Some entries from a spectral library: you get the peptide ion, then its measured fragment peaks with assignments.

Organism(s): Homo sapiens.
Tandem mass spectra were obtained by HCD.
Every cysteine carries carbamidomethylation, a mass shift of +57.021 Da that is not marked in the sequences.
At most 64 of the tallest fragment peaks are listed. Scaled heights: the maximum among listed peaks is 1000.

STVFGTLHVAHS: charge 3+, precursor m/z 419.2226
	110.073(570) [H immonium]
	116.072(752)
	120.082(983) [F immonium]
	129.103(88)
	143.083(523)
	149.025(625)
	161.093(607) [a2]
	171.078(314) [b2-H2O]
	173.130(382) [int. TV-CO]
	175.120(77)
	183.115(138) [int. TV-H2O]
	187.146(77)
	189.089(607) [b2]
	201.125(99) [int. TV]
	205.099(144) [int. FG]
	209.106(108) [int. AH]
	219.151(594) [int. VF-CO]
	223.158(99) [int. LH-CO]
	225.100(116) [y2-H2O]
	242.153(89)
	243.111(279) [y2]
	247.146(156) [int. VF]
	251.153(167) [int. LH]
	270.147(270) [b3-H2O]
	275.642(145) [y5^2+]
	288.135(114) [int. FGT-H2O]
	290.162(65)
	296.138(98) [y3-H2O]
	304.169(65) [int. VFG]
	306.148(173) [int. FGT]
	308.173(104) [int. HVA]
	314.148(292) [y3]
	332.184(100) [y6^2+]
	344.700(155)
	352.201(72) [int. TLH]
	358.699(91)
	373.706(128) [y7-H2O^2+]
	382.708(103) [y7^2+]
	402.216(226) [y8-H2O^2+]
	409.225(134) [int. GTLH]
	411.221(565) [y8^2+]
	413.219(379) [y4]
	432.233(171)
	441.239(95)
	475.750(463) [y9-H2O^2+]
	484.756(1000) [y9^2+]
	508.293(232)
	521.289(98)
	532.268(87) [y5-H2O]
	534.291(129) [y10^2+]
	550.277(492) [y5]
	551.273(106)
	556.288(117)
	579.331(138)
	655.361(119)
	663.360(228) [y6]
	709.357(380)
	716.388(122)
	726.398(150)
	764.409(126) [y7]
	803.422(152) [y8-H2O]
	821.433(592) [y8]
	950.490(63) [y9-H2O]
	968.497(224) [y9]
Estimated confidence: secure, 99%